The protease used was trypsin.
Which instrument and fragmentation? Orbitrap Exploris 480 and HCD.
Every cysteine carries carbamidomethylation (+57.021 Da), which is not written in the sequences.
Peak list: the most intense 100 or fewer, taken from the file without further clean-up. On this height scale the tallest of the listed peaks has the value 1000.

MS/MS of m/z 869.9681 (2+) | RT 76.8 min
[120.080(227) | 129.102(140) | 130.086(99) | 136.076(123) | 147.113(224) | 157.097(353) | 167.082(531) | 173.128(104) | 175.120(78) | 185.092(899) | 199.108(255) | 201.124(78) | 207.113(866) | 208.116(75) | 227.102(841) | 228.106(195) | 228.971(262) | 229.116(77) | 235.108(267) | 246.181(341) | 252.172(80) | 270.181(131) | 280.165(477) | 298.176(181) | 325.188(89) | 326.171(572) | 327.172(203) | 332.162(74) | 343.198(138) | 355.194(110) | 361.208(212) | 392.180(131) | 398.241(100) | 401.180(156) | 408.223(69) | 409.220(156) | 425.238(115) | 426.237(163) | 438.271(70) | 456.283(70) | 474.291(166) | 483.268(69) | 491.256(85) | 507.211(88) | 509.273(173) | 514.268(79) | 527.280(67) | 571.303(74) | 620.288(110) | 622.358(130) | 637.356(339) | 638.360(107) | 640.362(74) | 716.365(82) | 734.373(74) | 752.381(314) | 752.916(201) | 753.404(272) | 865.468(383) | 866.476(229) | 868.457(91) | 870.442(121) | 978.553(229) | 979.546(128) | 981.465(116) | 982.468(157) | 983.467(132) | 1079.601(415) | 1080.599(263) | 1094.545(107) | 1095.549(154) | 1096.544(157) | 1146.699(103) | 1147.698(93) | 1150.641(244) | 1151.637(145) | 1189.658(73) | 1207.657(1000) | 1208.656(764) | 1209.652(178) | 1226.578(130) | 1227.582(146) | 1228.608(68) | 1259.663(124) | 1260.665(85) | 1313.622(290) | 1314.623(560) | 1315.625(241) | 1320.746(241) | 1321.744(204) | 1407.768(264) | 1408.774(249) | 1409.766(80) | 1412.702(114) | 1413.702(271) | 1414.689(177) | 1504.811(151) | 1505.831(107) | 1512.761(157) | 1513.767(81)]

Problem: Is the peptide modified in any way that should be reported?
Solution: The answer is no.

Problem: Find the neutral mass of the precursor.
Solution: The value is 1737.922 Da, the product of (m/z − 1.00728) and 2.

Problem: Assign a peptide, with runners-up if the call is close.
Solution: SFPSIGATIIDYLDVK [confident, 99%]

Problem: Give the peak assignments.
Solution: 120.080 is imm. F, 129.102 is y1-H2O, 130.086 is y1-NH3, 136.076 is imm. Y, 147.113 is y1, 157.097 is int. PS-CO, 167.082 is int. PS-H2O, 173.128 is int. SI-CO, 185.092 is int. PS, 201.124 is int. SI, 207.113 is a2, 208.116 is a2 isotope, 235.108 is b2, 246.181 is y2, 280.165 is int. PSI-H2O, 298.176 is int. PSI, 332.162 is b3, 343.198 is y3-H2O, 361.208 is y3, 392.180 is int. IDY, 401.180 is b4-H2O, 426.237 is int. PSIGA, 456.283 is y4-H2O, 474.291 is y4, 507.211 is int. DYLD, 514.268 is b5-H2O, 527.280 is int. PSIGAT, 637.356 is y5, 638.360 is y5 isotope, 734.373 is y6-H2O, 752.381 is y6, 752.916 is y14 2+, 865.468 is y7, 866.476 is y7 isotope, 978.553 is y8, 1079.601 is y9, 1080.599 is y9 isotope, 1150.641 is y10, 1151.637 is y10 isotope, 1189.658 is y11-H2O, 1207.657 is y11, 1208.656 is y11 isotope, 1209.652 is y11 2nd isotope, 1320.746 is y12, 1321.744 is y12 isotope, 1407.768 is y13, 1408.774 is y13 isotope, 1409.766 is y13 2nd isotope, 1504.811 is y14

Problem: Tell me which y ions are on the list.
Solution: y1, y2, y3, y4, y5, y6, y7, y8, y9, y10, y11, y12, y13 and y14.

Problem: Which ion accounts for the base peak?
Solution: The peak at m/z 1207.657 comes from y11, that is, the last 11 residues (GATIIDYLDVK), charge 1+.